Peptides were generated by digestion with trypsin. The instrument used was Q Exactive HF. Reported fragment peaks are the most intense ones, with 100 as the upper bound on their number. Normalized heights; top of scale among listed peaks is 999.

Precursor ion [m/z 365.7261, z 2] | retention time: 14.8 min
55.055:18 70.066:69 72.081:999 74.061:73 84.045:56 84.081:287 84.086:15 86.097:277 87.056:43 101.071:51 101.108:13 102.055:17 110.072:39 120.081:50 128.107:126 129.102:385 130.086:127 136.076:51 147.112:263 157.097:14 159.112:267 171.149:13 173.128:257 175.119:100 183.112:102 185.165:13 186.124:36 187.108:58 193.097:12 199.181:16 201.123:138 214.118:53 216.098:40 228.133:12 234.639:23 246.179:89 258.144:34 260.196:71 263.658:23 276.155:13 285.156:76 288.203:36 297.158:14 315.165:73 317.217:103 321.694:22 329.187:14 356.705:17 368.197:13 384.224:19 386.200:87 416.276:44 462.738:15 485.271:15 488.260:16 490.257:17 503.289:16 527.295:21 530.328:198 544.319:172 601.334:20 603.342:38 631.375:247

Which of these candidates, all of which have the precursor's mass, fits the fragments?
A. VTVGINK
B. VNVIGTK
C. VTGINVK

Candidate C: VTGINVK.

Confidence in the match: fairly high, 95%
Labelled peaks: 147.112 [y1], 246.179 [y2], 530.328 [y5], 631.375 [y6], 201.123 [b2], 258.144 [b3], 485.271 [b5], 129.102 [y1-18], 130.086 [y1-17], 183.112 [b2-18], 173.128 [a2], 186.124 [NV-28 internal], 214.118 [NV internal], 228.133 [IN internal], 285.156 [GIN internal], 384.224 [GINV internal], 386.200 [TGIN internal], 72.081 [imm V], 74.061 [imm T], 84.081 [imm K-17], 86.097 [imm L/I], 87.056 [imm N], 101.108 [imm K]